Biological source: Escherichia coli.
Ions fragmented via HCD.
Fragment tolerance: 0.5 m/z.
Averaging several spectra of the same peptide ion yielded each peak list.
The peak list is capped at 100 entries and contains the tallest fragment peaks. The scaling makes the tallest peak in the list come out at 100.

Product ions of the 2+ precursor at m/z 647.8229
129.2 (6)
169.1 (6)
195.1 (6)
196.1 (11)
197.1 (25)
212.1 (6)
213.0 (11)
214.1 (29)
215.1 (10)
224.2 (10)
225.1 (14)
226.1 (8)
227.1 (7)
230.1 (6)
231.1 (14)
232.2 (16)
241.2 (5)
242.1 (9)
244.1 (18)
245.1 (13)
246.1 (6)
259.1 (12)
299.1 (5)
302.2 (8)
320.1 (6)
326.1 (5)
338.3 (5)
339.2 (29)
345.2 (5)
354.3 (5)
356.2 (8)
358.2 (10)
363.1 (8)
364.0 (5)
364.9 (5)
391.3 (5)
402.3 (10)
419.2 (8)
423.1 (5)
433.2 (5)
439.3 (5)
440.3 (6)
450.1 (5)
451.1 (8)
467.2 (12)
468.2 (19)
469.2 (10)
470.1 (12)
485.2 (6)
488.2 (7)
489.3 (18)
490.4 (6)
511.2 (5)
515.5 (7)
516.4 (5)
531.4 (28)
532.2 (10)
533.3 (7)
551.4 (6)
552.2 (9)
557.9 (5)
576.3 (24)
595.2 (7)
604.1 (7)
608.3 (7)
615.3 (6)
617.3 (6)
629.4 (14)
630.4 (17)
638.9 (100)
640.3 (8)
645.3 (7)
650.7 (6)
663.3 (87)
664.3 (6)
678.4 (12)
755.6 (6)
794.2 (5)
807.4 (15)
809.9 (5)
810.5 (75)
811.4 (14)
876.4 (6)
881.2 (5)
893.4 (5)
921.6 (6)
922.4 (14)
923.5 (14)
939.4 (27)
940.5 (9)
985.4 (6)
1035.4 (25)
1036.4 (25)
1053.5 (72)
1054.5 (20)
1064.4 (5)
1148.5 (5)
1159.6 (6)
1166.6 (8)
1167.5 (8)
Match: QLNEFSSSGLGR (secure)
Calculated mass: 1293.6313 Da
Cleavages seen: 10 of 11
Protein match: Long-chain fatty acid transport protein (fadL, P10384)
Protein's organism: Escherichia coli
Order taken from the database: G11-R12
Peaks accounted for:
a2 or y2-H2O: 214.1
b2-H2O: 224.2
b2-NH3: 225.1
y2: 232.2
b2: 242.1
b3-H2O: 338.3
b3-NH3: 339.2
y3: 345.2
b3: 356.2
y4: 402.3
b4-H2O: 467.2
b4-NH3: 468.2
b4: 485.2
y5: 489.3
y5 isotope: 490.4
y6: 576.3
b5-NH3: 615.3
parent-H2O 2+: 638.9
y7-H2O: 645.3
y7: 663.3
y7 isotope: 664.3
y8: 810.5
y8 isotope: 811.4
b8-NH3: 876.4
b8: 893.4
y9: 939.4
y9 isotope: 940.5
y10-NH3: 1036.4
y10: 1053.5
y10 isotope: 1054.5
y11-H2O: 1148.5
y11: 1166.6